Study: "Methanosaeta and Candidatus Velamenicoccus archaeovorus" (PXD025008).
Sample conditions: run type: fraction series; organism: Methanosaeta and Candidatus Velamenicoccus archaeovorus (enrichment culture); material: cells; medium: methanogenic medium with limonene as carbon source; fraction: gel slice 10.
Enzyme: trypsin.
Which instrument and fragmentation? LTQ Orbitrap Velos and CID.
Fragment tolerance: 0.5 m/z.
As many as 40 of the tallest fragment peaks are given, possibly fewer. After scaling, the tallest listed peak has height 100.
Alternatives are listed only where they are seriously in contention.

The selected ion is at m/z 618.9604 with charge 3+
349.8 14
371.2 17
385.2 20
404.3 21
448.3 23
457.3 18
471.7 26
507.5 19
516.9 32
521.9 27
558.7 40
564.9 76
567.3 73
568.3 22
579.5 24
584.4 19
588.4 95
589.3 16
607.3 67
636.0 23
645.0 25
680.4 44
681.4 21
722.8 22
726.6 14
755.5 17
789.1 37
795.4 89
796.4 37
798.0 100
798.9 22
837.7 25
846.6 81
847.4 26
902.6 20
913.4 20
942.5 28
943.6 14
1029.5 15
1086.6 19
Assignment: YPGEHNAGSFDLYSLGK (confidence 0.99)
Chemical formula: C84H119N21O27; Calculated mass: 1853.8584 Da; Explained intensity: 72%; Backbone bonds with an ion: 11 of 16; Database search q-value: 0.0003; Observed mass: 1853.859 Da; Order not shown by the fragments: G3-H5, S14-K17
Fragment matches: 349.8: b6++, 385.2: b7++, 404.3: y4, 448.3: b9-H2O++, 457.3: b9++, 471.7: y8++, 521.9: b10-H2O++, 564.9: y16+++, 567.3: y5, 568.3: y5 isotope, 579.5: y11++ or b11-H2O++, 584.4: b5, 588.4: b11++, 645.0: b12++, 680.4: y6, 681.4: y6 isotope, 726.6: b13++, 795.4: y7, 796.4: y7 isotope, 798.0: y15++, 846.6: y16++, 913.4: b9, 942.5: y8, 943.6: y8 isotope, 1029.5: y9, 1086.6: y10